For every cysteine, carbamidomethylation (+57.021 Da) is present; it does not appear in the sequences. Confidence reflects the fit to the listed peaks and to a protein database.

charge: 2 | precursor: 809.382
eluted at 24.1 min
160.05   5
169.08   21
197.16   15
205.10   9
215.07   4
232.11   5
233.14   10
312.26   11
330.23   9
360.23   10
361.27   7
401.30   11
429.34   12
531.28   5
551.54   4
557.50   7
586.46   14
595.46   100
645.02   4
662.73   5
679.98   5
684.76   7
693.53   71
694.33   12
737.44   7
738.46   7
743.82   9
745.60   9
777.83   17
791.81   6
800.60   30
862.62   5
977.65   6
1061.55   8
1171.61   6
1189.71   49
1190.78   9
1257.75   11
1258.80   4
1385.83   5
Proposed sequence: MTPVPDDTQASDGRK
Est. probability: 99%
Modified residues: none; Chemical formula: C65H108N20O26S; Calculated mass: 1616.7464 Da; Intensity explained: 71%; Backbone bonds with an ion: 7 of 14; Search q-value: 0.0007; Neutral mass: 1616.749 Da; Order not shown by the fragments: P5-D6, T8-D12, G13-K15
Peak annotations: y3 +GRK (360.23) | y8 (862.62) | y9 +D (977.65) | y11 +PD (1189.71) | y11++ (595.46) | y12++ +V (645.02) | y13 +P (1385.83) | y13++ (693.53) | y14++ +T (743.82) | b2 +MT (233.14) | b3 +P (330.23) | b4 +V (429.34) | y11-H2O (1171.61) | y11-H2O++ (586.46) | b2-H2O (215.07) | b3-H2O (312.26) | b7-H2O (738.46) | a2 (205.10) | a4 (401.30) | precursor-H2O++ (800.60) | y11 isotope (1190.78)

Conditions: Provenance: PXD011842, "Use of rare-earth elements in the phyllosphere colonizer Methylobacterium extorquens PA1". Source species: Methylorubrum extorquens PA1. Sample details: strain: PA1; material: bacterial cells. Digestion: trypsin. The spectra come from Orbitrap Fusion, and fragmentation was by HCD. Fragment masses are of low resolution, good to about 0.5 m/z.